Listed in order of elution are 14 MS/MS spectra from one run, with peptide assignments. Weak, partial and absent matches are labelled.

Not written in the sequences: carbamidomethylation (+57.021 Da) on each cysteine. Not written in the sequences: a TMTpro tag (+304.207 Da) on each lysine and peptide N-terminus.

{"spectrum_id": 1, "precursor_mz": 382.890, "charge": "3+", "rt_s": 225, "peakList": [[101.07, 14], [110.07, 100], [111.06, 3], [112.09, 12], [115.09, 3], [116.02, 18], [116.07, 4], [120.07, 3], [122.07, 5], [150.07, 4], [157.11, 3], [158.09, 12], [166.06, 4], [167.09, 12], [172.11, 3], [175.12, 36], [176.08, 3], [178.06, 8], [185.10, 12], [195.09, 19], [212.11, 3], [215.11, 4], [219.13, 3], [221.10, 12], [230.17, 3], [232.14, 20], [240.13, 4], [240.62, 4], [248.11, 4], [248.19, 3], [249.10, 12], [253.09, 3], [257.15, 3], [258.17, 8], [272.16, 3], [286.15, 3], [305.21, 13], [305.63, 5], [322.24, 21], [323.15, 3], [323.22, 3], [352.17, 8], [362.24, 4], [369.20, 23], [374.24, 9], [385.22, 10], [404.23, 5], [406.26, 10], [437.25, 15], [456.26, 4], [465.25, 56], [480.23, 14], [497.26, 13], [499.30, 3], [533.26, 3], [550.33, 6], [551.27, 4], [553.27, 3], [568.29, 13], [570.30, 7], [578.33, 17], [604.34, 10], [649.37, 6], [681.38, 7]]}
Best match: no reliable match

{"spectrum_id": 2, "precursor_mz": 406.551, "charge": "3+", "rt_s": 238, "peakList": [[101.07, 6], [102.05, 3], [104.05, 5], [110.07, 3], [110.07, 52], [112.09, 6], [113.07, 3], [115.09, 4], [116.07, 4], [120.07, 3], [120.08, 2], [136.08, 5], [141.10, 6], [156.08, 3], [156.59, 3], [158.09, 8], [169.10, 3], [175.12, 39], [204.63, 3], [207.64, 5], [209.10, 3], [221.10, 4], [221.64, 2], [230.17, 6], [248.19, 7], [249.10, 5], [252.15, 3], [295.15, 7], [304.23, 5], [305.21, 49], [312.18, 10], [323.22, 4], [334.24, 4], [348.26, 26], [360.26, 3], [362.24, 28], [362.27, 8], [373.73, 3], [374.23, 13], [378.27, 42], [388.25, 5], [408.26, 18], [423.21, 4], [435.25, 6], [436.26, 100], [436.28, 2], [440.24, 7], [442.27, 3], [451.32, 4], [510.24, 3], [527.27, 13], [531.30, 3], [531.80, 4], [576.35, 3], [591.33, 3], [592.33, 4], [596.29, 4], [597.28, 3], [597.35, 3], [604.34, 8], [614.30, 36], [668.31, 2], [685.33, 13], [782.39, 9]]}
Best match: MPASSQHR
Certainty: almost certain
Peak annotations: 175.12: y1 | 312.18: y2 | 156.59: y2²⁺ | 440.24: y3 | 527.27: y4 | 614.30: y5 | 685.33: y6 | 782.39: y7 | 436.26: b1 | 604.34: b3 | 158.09: y1-NH3 | 295.15: y2-NH3 | 423.21: y3-NH3 | 510.24: y4-NH3 | 596.29: y5-H2O | 597.28: y5-NH3 | 668.31: y6-NH3 | 408.26: a1 | 576.35: a3 | 141.10: internal-PA-CO | 169.10: internal-PA | 101.07: immonium Q | 104.05: immonium M | 110.07: immonium H | 112.09: immonium R-NH3 | 305.21: intact tag

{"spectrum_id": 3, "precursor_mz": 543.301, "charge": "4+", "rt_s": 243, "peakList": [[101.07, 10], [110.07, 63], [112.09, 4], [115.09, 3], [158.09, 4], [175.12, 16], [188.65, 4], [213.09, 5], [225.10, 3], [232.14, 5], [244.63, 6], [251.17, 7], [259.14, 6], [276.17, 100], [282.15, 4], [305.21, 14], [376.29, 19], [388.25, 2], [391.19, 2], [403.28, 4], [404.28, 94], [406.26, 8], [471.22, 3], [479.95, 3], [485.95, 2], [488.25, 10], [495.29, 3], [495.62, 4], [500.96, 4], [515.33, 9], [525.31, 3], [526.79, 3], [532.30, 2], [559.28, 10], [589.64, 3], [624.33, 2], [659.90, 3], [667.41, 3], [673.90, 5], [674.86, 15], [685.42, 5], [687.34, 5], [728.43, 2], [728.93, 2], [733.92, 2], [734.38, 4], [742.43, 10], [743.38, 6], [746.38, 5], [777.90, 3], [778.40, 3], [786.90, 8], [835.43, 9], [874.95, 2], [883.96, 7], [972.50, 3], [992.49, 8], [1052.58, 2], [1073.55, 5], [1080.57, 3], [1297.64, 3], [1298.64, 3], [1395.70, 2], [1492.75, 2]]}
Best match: VPPSHTVRPAHQAPDTR
Certainty: almost certain
Peak annotations: 175.12: y1 | 276.17: y2 | 391.19: y3 | 488.25: y4 | 244.63: y4²⁺ | 559.28: y5 | 687.34: y6 | 992.49: y9 | 624.33: y11²⁺ | 674.86: y12²⁺ | 743.38: y13²⁺ | 786.90: y14²⁺ | 835.43: y15²⁺ | 883.96: y16²⁺ | 589.64: y16³⁺ | 404.28: b1 | 685.42: b4 | 673.90: b10²⁺ | 742.43: b11²⁺ | 495.29: b11³⁺ | 158.09: y1-NH3 | 259.14: y2-NH3 | 471.22: y4-NH3 | 734.38: y13-H2O²⁺ | 777.90: y14-H2O²⁺ | 874.95: y16-H2O²⁺ | 667.41: b4-H2O | 733.92: b11-NH3²⁺ | 376.29: a1 | 213.09: internal-PD | 225.10: internal-SH | 282.15: internal-PPS | 101.07: immonium Q | 110.07: immonium H | 112.09: immonium R-NH3 | 305.21: intact tag | 495.62: b11³⁺+i | 778.40: y14-H2O²⁺+i

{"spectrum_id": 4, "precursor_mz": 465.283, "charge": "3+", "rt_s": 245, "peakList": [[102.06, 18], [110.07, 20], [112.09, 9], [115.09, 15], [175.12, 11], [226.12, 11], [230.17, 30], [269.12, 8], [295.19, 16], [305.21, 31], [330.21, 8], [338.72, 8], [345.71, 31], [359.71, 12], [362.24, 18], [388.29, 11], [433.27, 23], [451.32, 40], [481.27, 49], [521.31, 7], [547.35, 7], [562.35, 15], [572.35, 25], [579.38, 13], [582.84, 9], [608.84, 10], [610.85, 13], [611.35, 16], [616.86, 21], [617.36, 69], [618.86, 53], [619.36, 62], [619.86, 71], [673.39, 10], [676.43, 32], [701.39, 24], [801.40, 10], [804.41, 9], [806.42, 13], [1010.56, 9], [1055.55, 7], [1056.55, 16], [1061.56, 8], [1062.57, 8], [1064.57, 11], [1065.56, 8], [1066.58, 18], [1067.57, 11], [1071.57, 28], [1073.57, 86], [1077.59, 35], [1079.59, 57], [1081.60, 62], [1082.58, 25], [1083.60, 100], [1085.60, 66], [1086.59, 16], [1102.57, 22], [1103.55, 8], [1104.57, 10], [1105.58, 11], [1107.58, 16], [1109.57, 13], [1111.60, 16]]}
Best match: unidentified

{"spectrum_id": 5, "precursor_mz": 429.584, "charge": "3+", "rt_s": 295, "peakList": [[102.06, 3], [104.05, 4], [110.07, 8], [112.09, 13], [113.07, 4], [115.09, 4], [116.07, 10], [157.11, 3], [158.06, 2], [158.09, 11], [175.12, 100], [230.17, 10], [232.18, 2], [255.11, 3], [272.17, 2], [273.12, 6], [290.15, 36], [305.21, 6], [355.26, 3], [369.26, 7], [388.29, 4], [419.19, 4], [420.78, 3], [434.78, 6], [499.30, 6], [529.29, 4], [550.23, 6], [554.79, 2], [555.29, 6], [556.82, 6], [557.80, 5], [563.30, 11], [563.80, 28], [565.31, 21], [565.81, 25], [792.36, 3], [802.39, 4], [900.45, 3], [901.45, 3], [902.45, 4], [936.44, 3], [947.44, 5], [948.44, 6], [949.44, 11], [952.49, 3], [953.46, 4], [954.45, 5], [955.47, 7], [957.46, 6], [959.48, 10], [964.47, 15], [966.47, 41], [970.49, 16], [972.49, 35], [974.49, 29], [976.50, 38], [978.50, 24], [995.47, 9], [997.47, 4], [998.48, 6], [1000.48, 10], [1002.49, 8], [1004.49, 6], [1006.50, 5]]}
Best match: unidentified

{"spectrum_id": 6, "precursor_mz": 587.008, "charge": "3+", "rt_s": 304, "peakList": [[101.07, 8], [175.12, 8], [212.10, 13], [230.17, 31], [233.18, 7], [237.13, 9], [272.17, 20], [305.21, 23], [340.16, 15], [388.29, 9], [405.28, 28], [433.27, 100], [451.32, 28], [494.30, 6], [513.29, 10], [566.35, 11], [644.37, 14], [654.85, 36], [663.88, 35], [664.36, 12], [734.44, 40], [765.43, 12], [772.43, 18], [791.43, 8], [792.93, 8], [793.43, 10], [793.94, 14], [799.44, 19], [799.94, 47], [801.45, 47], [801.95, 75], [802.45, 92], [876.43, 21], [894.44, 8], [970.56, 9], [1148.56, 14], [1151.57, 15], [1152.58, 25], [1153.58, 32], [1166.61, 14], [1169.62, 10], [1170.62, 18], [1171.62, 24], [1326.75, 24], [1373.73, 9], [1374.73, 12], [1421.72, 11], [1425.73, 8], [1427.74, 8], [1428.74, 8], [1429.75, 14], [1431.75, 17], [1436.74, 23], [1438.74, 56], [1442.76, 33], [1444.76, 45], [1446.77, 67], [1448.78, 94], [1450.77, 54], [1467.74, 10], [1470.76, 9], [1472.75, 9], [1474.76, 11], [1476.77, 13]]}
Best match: QPNQPRPADK
Certainty: highly likely
Peak annotations: 451.32: y1 | 566.35: y2 | 734.44: y4 | 494.30: y6²⁺ | 1326.75: y9 | 663.88: y9²⁺ | 433.27: b1 | 644.37: b3 | 772.43: b4 | 513.29: b6²⁺ | 654.85: b9²⁺ | 970.56: y6-NH3 | 405.28: a1 | 340.16: internal-PNQ | 101.07: immonium Q | 305.21: intact tag

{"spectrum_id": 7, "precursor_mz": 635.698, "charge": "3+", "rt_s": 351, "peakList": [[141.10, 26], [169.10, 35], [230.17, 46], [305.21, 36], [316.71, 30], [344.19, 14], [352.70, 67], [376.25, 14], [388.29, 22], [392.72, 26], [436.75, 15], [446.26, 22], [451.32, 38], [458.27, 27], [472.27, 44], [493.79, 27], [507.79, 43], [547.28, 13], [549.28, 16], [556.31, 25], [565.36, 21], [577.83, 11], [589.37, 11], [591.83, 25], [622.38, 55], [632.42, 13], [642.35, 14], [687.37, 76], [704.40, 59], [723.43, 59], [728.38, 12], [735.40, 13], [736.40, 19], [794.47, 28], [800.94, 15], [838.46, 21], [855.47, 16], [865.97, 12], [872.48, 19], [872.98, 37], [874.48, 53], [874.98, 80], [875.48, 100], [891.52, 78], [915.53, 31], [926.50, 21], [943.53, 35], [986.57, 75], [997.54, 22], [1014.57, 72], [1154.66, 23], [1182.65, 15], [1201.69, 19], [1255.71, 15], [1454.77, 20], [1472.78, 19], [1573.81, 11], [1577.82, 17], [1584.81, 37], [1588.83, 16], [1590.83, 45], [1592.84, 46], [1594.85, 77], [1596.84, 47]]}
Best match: unknown

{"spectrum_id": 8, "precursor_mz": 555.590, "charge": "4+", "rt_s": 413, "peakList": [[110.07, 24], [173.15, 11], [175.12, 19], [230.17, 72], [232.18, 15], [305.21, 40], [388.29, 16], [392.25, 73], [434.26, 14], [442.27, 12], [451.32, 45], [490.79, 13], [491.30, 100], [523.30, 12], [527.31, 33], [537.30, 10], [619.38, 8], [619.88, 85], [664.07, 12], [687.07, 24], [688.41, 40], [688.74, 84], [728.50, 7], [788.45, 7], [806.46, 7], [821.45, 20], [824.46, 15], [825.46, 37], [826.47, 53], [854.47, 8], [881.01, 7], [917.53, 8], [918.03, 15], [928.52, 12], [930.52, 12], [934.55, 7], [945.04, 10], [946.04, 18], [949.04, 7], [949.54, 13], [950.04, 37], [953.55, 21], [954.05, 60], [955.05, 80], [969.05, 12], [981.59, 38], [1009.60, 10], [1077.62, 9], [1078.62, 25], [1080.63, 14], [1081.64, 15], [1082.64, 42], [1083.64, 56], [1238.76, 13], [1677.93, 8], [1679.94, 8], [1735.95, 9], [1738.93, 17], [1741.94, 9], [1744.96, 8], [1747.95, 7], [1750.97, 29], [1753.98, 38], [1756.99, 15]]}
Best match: EKDPEEKK
Certainty: more likely than not
Peak annotations: 451.32: y1 | 1238.76: y5 | 619.88: y5²⁺ | 434.26: b1 | 981.59: b3 | 491.30: b3²⁺ | 305.21: intact tag

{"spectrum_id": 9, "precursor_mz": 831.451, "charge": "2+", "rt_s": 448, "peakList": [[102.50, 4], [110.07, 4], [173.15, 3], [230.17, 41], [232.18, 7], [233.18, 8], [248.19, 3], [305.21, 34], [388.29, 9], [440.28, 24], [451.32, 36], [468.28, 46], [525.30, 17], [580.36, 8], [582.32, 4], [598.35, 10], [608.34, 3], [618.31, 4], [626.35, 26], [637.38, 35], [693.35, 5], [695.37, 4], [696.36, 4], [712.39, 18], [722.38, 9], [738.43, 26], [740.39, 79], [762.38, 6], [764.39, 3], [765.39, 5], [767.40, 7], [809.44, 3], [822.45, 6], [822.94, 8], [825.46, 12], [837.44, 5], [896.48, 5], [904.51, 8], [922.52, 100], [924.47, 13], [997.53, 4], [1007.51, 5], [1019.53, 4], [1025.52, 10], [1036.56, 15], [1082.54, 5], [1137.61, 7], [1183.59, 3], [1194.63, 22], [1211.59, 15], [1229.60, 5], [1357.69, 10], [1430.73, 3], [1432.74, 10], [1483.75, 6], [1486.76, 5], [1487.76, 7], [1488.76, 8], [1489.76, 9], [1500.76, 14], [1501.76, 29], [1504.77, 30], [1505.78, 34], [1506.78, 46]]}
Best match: YGTNPSTGEK
Certainty: almost certain
Peak annotations: 451.32: y1 | 580.36: y2 | 637.38: y3 | 738.43: y4 | 825.46: y5 | 922.52: y6 | 1036.56: y7 | 1137.61: y8 | 1194.63: y9 | 468.28: b1 | 525.30: b2 | 626.35: b3 | 740.39: b4 | 837.44: b5 | 924.47: b6 | 1025.52: b7 | 1082.54: b8 | 1211.59: b9 | 904.51: y6-H2O | 1019.53: y7-NH3 | 608.34: b3-H2O | 722.38: b4-H2O | 1007.51: b7-H2O | 440.28: a1 | 598.35: a3 | 712.39: a4 | 809.44: a5 | 896.48: a6 | 997.53: a7 | 1183.59: a9 | 822.45: parent-H2O²⁺ | 822.94: parent-NH3²⁺ | 305.21: intact tag

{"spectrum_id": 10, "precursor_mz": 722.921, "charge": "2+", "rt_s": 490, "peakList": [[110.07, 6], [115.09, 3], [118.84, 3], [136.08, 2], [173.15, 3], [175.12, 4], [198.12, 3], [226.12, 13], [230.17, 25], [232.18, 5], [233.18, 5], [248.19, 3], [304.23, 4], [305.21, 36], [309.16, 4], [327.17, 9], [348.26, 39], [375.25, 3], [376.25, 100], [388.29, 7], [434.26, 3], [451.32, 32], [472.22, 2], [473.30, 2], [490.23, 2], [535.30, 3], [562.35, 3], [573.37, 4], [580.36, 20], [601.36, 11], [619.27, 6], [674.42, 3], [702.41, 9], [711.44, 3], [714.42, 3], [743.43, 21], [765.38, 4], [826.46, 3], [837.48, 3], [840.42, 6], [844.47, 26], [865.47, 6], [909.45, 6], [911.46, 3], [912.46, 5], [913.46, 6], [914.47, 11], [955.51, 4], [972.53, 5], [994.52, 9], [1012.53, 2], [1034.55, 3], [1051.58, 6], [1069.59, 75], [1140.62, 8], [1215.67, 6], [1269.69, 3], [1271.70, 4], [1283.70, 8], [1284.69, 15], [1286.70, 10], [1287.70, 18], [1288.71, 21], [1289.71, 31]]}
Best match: APQTYEK
Certainty: highly likely
Peak annotations: 451.32: y1 | 580.36: y2 | 743.43: y3 | 844.47: y4 | 972.53: y5 | 1069.59: y6 | 535.30: y6²⁺ | 376.25: b1 | 473.30: b2 | 601.36: b3 | 702.41: b4 | 865.47: b5 | 994.52: b6 | 562.35: y2-H2O | 826.46: y4-H2O | 955.51: y5-NH3 | 1051.58: y6-H2O | 348.26: a1 | 573.37: a3 | 674.42: a4 | 837.48: a5 | 198.12: internal-PQ-CO | 226.12: internal-PQ | 309.16: internal-PQT-H2O | 327.17: internal-PQT | 490.23: internal-PQTY | 619.27: internal-PQTYE | 136.08: immonium Y | 305.21: intact tag

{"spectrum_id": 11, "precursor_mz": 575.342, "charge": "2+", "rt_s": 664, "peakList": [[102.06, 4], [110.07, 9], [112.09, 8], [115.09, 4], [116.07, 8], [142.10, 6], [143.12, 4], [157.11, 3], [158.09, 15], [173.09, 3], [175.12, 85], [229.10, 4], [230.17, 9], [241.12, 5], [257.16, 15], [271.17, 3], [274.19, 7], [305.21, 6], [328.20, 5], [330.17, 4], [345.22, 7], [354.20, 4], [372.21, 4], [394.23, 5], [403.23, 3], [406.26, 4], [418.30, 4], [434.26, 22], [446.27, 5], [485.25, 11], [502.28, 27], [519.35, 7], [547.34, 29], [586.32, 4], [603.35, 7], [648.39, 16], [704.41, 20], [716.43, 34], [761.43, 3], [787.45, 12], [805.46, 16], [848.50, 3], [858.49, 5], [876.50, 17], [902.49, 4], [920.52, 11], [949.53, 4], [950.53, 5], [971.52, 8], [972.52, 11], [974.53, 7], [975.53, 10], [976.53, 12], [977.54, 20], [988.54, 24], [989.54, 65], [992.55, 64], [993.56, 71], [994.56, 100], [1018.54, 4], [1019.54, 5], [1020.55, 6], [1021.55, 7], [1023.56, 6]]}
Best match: no peptide assigned

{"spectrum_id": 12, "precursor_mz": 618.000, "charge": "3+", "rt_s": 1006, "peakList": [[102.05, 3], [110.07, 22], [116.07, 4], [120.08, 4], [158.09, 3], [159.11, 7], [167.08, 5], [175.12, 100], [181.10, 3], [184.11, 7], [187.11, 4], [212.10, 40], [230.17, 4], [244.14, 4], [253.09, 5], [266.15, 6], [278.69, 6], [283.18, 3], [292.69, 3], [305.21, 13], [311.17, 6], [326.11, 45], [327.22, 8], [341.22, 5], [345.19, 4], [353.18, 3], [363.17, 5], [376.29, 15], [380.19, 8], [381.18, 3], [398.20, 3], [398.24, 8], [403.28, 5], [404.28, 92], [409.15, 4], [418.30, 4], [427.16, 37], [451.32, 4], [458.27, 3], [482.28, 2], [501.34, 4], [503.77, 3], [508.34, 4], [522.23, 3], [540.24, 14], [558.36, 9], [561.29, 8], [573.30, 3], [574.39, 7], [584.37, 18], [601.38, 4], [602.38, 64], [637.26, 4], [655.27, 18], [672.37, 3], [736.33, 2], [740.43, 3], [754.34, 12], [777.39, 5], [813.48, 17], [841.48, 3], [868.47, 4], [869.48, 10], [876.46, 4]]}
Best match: none found

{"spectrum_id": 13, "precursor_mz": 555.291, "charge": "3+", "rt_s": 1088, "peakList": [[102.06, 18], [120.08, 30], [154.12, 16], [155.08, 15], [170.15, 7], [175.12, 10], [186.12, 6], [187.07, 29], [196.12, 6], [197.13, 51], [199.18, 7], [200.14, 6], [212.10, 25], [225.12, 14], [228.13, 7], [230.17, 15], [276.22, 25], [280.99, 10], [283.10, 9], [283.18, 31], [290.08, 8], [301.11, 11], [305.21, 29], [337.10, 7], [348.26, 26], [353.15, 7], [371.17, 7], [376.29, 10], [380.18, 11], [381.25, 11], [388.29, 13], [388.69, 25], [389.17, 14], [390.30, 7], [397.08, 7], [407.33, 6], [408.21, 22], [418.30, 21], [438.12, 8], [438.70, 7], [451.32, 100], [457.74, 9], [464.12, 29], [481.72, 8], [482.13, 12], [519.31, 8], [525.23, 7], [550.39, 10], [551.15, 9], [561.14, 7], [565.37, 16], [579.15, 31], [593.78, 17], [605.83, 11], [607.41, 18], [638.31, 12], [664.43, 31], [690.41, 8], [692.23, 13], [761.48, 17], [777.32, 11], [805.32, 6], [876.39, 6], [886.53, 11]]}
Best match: none found

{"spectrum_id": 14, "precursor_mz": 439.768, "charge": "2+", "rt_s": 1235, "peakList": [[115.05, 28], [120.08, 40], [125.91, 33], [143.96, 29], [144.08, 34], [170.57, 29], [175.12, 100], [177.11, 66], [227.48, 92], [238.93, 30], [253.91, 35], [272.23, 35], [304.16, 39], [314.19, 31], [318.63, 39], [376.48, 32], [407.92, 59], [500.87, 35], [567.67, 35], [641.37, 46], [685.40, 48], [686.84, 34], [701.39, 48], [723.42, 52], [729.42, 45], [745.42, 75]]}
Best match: none found

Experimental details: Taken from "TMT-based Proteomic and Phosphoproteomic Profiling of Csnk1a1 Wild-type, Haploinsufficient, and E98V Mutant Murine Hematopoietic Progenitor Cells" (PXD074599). The sample is from Mus musculus. SDS lysis, PAC/SP3 Lys-C/trypsin digestion, TMTpro 16-plex labelling and pooling, Ti-IMAC phosphoenrichment, high-pH fractionation (46 proteome or 12 phospho fractions), Evosep One 60 SPD, Orbitrap Exploris 480 positive Top10 DDA with HCD. Conditions of this sample: material: hematopoietic progenitor cells; extract: total proteome; mixed genotypes: Csnk1a1 wild type, heterozygous floxed, haploinsufficient, E98V mutant; fraction: 28. Protein digestion was performed with trypsin. The spectra come from Orbitrap Exploris 480, and fragmentation was by HCD.